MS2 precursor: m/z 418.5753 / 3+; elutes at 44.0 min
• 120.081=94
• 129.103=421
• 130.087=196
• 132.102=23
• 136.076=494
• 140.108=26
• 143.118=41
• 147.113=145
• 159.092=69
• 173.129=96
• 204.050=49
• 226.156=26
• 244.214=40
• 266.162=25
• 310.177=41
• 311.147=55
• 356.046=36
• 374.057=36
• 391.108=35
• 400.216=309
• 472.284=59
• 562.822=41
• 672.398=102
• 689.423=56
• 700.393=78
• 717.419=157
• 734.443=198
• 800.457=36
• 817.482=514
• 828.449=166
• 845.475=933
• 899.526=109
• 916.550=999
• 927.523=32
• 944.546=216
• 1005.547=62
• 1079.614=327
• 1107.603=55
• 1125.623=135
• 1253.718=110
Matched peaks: 147.113 [y1] | 310.177 [y2] | 717.419 [b6] | 845.475 [b7] | 944.546 [b8] | 1107.603 [b9] | 129.103 [y1-H2O] | 130.087 [y1-NH3] | 700.393 [b6-NH3] | 828.449 [b7-NH3] | 927.523 [b8-NH3] | 173.129 [a2] | 689.423 [a6] | 817.482 [a7] | 916.550 [a8] | 1079.614 [a9] | 1253.718 [precursor] | 120.081 [F immonium] | 136.076 [Y immonium]
Top candidate: SIRRGFQVYK
Match confidence: 90%
Modifications: none
Explained intensity: 77%
Bonds covered: 4 of 9
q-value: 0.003
Source protein: Cytochrome c1, heme protein, mitochondrial (CYC1, P08574)
Residues: 109-118
Protein's organism: Homo sapiens
Neutral mass: 1252.704 Da
Order not shown by the fragments: S1-F6

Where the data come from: Biological source: Homo sapiens. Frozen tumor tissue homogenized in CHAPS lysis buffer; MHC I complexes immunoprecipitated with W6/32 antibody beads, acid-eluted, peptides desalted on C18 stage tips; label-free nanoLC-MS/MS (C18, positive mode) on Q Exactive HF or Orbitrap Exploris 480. Sample details: material: lung tumor tissue; clinical group: non-small cell lung carcinoma; extract: MHC class I immunoprecipitation (W6/32), eluted peptides. The workflow contained no protease digestion step.